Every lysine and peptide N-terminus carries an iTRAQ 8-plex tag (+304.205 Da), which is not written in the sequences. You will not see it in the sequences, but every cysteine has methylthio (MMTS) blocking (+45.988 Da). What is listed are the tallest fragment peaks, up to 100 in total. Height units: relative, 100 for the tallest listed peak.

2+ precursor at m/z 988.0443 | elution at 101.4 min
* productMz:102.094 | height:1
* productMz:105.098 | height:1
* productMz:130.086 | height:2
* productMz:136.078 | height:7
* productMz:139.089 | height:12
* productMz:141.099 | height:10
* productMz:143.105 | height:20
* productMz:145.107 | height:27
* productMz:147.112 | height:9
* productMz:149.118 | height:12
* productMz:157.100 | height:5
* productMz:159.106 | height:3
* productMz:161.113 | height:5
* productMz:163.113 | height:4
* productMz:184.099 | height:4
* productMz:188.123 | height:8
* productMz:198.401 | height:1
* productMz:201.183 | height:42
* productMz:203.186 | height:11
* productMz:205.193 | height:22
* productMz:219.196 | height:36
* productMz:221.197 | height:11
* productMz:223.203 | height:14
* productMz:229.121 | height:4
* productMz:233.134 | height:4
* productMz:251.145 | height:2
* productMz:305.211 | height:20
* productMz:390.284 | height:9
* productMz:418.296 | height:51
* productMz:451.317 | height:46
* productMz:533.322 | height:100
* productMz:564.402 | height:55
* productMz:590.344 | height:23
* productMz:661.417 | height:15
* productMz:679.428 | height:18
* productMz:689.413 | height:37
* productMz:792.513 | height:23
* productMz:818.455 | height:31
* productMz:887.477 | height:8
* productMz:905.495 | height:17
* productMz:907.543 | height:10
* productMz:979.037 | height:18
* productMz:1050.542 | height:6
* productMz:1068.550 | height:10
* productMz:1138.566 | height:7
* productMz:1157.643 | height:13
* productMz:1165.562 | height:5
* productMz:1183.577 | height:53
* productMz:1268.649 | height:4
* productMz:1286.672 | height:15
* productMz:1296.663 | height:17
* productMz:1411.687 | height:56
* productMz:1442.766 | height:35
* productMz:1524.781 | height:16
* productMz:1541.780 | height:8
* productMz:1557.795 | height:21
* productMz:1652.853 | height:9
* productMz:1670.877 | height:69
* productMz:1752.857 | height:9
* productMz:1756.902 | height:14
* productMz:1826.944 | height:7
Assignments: {"451.317": "y1", "564.402": "y2", "679.428": "y3", "792.513": "y4", "907.543": "y5", "1157.643": "y7", "1286.672": "y8", "1442.766": "y10", "1557.795": "y11", "418.296": "b1", "533.322": "b2", "590.344": "b3", "689.413": "b4", "818.455": "b5", "905.495": "b6", "1068.550": "b7", "1183.577": "b8", "1296.663": "b9", "1411.687": "b10", "1524.781": "b11", "661.417": "y3-18", "887.477": "b6-18", "1050.542": "b7-18", "1165.562": "b8-18", "979.037": "precursor-18^2", "136.078": "immonium Y", "305.211": "cleaved tag"}
Best candidate: LDGVESYDIDLK (99%)
Modified residues: only the fixed ones | Mass error: -1.5 ppm | Bonds covered: 11 of 11 | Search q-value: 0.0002 | Order not shown by the fragments: none

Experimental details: Species listed for the study: Lupinus albus and Lupinus mutabilis. Sample details: material: embryonic axes; time: 96 h in vitro culture; medium: Heller medium. The peptides result from digestion with trypsin. The experiment used Q Exactive as its mass spectrometer.